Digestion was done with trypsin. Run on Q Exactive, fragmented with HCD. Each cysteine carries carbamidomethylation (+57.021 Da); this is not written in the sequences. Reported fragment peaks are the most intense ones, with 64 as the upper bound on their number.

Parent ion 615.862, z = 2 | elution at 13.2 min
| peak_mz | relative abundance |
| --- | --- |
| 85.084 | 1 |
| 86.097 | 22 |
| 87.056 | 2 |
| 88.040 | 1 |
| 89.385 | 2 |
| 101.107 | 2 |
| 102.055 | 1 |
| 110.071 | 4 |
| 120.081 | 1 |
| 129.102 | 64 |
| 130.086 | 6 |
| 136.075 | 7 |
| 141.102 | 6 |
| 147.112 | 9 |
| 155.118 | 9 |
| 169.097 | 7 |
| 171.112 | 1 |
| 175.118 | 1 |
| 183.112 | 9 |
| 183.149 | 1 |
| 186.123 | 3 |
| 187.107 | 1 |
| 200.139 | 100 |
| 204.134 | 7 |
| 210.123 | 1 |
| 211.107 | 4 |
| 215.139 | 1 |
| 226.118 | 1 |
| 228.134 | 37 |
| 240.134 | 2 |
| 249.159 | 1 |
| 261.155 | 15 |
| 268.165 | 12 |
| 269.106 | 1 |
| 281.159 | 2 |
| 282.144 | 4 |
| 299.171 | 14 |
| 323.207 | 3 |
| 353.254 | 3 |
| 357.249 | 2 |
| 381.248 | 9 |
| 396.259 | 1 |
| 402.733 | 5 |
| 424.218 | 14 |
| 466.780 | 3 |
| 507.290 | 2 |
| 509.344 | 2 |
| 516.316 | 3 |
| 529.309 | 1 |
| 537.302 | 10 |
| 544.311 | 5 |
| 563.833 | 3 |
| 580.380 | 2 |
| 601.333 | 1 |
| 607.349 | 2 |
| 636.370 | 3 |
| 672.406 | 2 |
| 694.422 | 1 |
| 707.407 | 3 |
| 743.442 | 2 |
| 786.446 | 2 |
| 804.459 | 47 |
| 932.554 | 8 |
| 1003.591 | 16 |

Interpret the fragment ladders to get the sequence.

The 2+ precursor at m/z 615.862 corresponds to a neutral mass of 1229.709 Da.

Reading the y ions from the C-terminus, with water plus a proton (19.018) as the start:
y1 147.112: +128.094 = K
y2 204.134: +57.022 = G
y3 261.155: +57.021 = G
y4 424.218: +163.063 = Y
y5 537.302: +113.084 = L/I
y6 636.370: +99.068 = V
y7 707.407: +71.037 = A
y8 804.459: +97.052 = P
y9 932.554: +128.095 = K
y10 1003.591: +71.037 = A
From the end of the y ladder to the whole peptide (MH+): 227.13 = a gap consistent with A + R, or L/I + N, or Q + V

We read the b series from the N-terminus, starting from a proton (1.007):
b2 228.134: +227.127 = a gap consistent with A + R, or L/I + N, or Q + V
b3 299.171: +71.037 = A
b ion 694.422: +395.251 = residues not identified by this step

These steps get as far as [gap 227.127]AKPAVLYGGK, leaving the gaps open. L is written for L/I.

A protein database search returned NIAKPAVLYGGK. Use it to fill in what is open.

- NI: calculated 227.127, observed 227.127
The whole peptide comes to 1229.713 Da, against 1229.709 measured.

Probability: 0.99
Peak assignments: 147.112 (y_1), 204.134 (y_2), 261.155 (y_3), 424.218 (y_4), 537.302 (y_5), 636.370 (y_6), 707.407 (y_7), 804.459 (y_8), 402.733 (y_8++), 932.554 (y_9), 466.780 (y_9++), 1003.591 (y_10), 228.134 (b_2), 299.171 (b_3), 694.422 (b_7), 129.102 (y_1-H2O), 130.086 (y_1-NH3), 186.123 (y_2-H2O), 187.107 (y_2-NH3), 210.123 (b_2-H2O), 211.107 (b_2-NH3), 281.159 (b_3-H2O), 282.144 (b_3-NH3), 507.290 (b_5-NH3), 87.056 (a_1), 200.139 (a_2), 607.349 (precursor-NH3++), 141.102 (PA-CO internal), 169.097 (PA internal), 171.112 (AV internal), 268.165 (PAV internal), 381.248 (PAVL internal), 396.259 (KPAV internal), 544.311 (PAVLY internal), 601.333 (PAVLYG internal), 86.097 (immonium L/I), 101.107 (immonium K), 136.075 (immonium Y)